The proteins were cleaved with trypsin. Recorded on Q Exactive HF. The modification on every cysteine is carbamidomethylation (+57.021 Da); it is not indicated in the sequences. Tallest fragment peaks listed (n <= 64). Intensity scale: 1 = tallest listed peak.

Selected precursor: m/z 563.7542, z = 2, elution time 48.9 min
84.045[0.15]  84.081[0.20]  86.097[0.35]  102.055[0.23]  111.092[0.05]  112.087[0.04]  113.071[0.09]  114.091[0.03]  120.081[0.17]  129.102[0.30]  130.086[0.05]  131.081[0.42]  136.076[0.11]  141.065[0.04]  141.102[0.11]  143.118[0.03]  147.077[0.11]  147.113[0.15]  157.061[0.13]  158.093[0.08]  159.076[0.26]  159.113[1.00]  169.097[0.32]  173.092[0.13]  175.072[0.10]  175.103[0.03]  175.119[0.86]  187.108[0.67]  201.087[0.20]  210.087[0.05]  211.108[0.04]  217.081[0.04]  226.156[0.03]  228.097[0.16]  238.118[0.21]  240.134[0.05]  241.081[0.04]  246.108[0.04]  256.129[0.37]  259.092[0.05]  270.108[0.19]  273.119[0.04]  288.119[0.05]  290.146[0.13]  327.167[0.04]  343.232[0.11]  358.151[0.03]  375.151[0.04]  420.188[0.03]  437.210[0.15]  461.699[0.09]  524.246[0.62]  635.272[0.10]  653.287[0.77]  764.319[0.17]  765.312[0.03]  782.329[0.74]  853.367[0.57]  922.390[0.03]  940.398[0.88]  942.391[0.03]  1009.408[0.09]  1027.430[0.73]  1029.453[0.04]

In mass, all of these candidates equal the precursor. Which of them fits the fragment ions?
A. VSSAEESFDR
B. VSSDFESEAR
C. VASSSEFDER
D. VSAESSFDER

A, which is VSSAEESFDR.

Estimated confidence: 99%
Assigned peaks: imm. E-H2O 84.045; imm. E 102.055; imm. R-NH3 112.087; imm. F 120.081; int SA-CO 131.081; int SA-H2O 141.065; int SS-CO 147.077; int SS-H2O 157.061; y1-NH3 158.093; int SA 159.076; a2 159.113; b2-H2O 169.097; int AE-CO 173.092; int SS 175.072; y1 175.119; b2 187.108; int AE 201.087; int ES 217.081; int SSA-H2O 228.097; int EE-H2O 241.081; int SSA 246.108; b3-H2O 256.129; int EE 259.092; int SAE-H2O 270.108; y2-NH3 273.119; int SAE 288.119; y2 290.146; b4-H2O 327.167; int SSAE 375.151; y3-NH3 420.188; y3 437.210; y8-H2O++ 461.699; y4 524.246; y5-H2O 635.272; y5 653.287; y6-H2O 764.319; y6 782.329; y7 853.367; y8-H2O 922.390; y8 940.398; y9 1027.430